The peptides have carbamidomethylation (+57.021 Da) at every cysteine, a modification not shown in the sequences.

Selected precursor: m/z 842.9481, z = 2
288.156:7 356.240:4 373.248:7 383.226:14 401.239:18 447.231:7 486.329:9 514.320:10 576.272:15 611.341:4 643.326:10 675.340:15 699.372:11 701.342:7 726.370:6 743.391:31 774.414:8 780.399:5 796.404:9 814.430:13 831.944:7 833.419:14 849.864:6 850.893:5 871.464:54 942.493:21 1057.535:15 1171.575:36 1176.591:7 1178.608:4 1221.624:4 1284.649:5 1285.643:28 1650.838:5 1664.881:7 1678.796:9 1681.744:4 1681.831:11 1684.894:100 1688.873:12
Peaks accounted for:
1684.894 → parent
871.464 → y8
1171.575 → y11
743.391 → b7
942.493 → y9
401.239 → b4
1057.535 → y10
675.340 → y6
576.272 → y5
383.226 → b4-H2O
814.430 → b8
699.372 → y13^2+
514.320 → b5
486.329 → a5
774.414 → y7
288.156 → b3
447.231 → y4
726.370 → b7-NH3
1284.649 → y12
1221.624 → b12-NH3
611.341 → b6-NH3
First choice: ISSLLNDAPVVESQGR
Estimated probability: 0.99
Competing matches: none found
Modified residues: none | Molecular formula: C71H121N21O26 | Share of listed intensity explained: 71% | Bond coverage: 10 of 15 | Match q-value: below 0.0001 | From protein: ATP-dependent helicase hrpB (CCNA_01243, A0A0H3C8Z1) | Organism: Caulobacter vibrioides | Neutral mass: 1683.882 Da | Order taken from the database: I1-S3, S13-R16

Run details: Material from Caulobacter vibrioides NA1000 was analysed. The study examines how Caulobacter vibrioides delivers copper to its aa3-type and cbb3-type cytochrome c oxidases, including the roles of the FixI ATPase, the PccA chaperone, CtaG and the outer membrane receptor TccA. Label-free proteomics compared whole-cell proteomes of wild type and Cu-trafficking or oxidase mutants, and of cells grown aerobically or microaerobically in PYE medium. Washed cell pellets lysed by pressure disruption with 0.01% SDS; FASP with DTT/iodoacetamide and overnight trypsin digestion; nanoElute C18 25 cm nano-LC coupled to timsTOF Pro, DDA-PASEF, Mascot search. The sample: strain: NA1000; material: whole cells. The digest was prepared with trypsin. The instrument used was timsTOF Pro.